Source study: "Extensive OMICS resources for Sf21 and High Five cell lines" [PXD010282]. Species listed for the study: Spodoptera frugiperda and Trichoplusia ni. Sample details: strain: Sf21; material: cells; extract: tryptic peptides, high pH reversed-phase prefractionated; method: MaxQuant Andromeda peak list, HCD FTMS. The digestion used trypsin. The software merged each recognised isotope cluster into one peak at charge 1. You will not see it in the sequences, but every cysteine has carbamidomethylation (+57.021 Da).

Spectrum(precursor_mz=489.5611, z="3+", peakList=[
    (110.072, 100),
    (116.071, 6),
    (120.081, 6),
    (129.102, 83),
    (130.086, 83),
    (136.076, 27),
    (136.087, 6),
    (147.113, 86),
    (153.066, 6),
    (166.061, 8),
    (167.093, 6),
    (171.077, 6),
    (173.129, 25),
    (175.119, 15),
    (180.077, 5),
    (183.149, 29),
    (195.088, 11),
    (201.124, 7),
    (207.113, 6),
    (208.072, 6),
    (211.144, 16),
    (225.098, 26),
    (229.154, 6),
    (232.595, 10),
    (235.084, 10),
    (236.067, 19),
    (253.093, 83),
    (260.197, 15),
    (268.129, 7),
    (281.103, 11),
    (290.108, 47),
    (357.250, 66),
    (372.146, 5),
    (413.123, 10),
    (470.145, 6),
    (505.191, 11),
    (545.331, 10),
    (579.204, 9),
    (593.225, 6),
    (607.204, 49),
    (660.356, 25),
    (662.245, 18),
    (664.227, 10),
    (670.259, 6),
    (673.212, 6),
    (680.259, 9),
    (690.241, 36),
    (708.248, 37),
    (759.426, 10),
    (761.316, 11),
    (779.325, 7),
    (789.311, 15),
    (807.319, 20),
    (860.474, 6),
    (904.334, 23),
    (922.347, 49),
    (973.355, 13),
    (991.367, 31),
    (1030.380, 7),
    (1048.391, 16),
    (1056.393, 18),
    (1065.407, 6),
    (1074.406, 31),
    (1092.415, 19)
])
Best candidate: DHCGHTVDSTPLK 99%
Modifications: only the fixed ones; Chemical formula: C60H95N19O22S; Calculated mass: 1465.6620 Da; Error: -0.3 ppm
Ion assignments: {"147.113": "y1", "260.197": "y2", "357.250": "y3", "545.331": "y5", "660.356": "y6", "759.426": "y7", "860.474": "y8", "253.093": "b2", "413.123": "b3", "470.145": "b4", "607.204": "b5", "708.248": "b6", "807.319": "b7", "922.347": "b8", "505.191": "b9^2", "129.102": "y1-H2O", "130.086": "y1-NH3", "235.084": "b2-H2O", "690.241": "b6-H2O", "789.311": "b7-H2O", "904.334": "b8-H2O", "991.367": "b9-H2O", "1092.415": "b10-H2O", "225.098": "a2", "680.259": "a6", "779.325": "a7", "167.093": "int GH-CO", "173.129": "int TV-CO", "183.149": "int PL-CO", "195.088": "int GH", "201.124": "int TV", "211.144": "int PL", "110.072": "immonium H"}